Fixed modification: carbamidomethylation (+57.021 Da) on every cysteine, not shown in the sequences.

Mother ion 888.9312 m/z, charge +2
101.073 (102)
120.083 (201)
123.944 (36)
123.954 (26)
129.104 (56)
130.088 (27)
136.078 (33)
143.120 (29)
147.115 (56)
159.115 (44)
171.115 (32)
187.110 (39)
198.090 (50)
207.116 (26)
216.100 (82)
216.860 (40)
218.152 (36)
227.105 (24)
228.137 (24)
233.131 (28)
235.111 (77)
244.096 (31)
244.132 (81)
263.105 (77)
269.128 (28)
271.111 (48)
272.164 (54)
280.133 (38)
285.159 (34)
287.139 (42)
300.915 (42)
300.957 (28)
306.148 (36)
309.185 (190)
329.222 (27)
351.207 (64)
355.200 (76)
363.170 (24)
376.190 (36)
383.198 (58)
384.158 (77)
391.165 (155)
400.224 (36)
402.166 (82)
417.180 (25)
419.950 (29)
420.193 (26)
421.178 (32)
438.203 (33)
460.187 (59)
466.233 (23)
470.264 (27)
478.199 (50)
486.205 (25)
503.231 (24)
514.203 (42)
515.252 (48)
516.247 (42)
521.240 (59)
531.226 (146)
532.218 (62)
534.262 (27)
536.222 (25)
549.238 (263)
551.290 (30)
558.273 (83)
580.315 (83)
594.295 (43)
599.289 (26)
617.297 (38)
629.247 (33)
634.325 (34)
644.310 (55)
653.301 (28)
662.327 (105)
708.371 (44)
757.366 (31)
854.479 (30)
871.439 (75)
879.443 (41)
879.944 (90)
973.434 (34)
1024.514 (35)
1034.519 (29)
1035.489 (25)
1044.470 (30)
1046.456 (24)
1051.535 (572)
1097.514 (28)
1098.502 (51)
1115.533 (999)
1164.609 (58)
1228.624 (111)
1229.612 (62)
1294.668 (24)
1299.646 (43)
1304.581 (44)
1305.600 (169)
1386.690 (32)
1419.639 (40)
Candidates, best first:
1) FDQSAIPM[Oxidation]YQTNFAK (99%)
Modifications: oxidation on M8; Calculated mass: 1775.8189 Da; Precursor mass error: +16.3 ppm; Protein match: Ribonuclease J (rnj, A0A4R9CHE4); Protein's organism: Carnobacterium divergens; Measured neutral mass: 1775.848 Da; Order taken from the database: F1-D2, P7-M8, T11-F13
Matched peaks: [(1115.533, "y9"), (1051.535, "y9-CH4SO"), (549.238, "b5"), (120.083, "immonium F"), (391.165, "b3"), (531.226, "b5-H2O"), (1228.624, "y10"), (662.327, "b6"), (101.073, "immonium Q"), (558.273, "y9^2+"), (580.315, "y5"), (402.166, "internal DQSA"), (216.100, "internal QS"), (235.111, "a2"), (263.105, "b2"), (871.439, "y7"), (460.187, "b4-H2O"), (521.240, "a5"), (129.104, "y1-H2O"), (147.115, "y1"), (644.310, "b6-H2O"), (272.164, "internal SAI"), (1098.502, "y9-NH3"), (198.090, "internal QS-H2O"), (478.199, "b4"), (708.371, "y6"), (1299.646, "y11"), (287.139, "internal QSA"), (400.224, "internal QSAI"), (218.152, "y2"), (634.325, "a6"), (136.078, "immonium Y"), (1386.690, "y12"), (244.096, "internal DQ"), (269.128, "internal QSA-H2O"), (1097.514, "y9-H2O"), (130.088, "y1-NH3"), (536.222, "internal PM[Oxidation]YQ"), (363.170, "a3")]
Apparently also in the isolation window: SVGLNPYASEYAGMSTK/2 at m/z 887.93, with b2 187.110, b3 244.132, y6 594.295, y7 757.366, y9 973.434

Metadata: Conditions of this sample: material: bacterial cells; medium: meat simulation medium; time: exponential growth phase. Peptides were produced with trypsin as the protease. The measurements used Q Exactive HF-X as the mass spectrometer and HCD for fragmentation.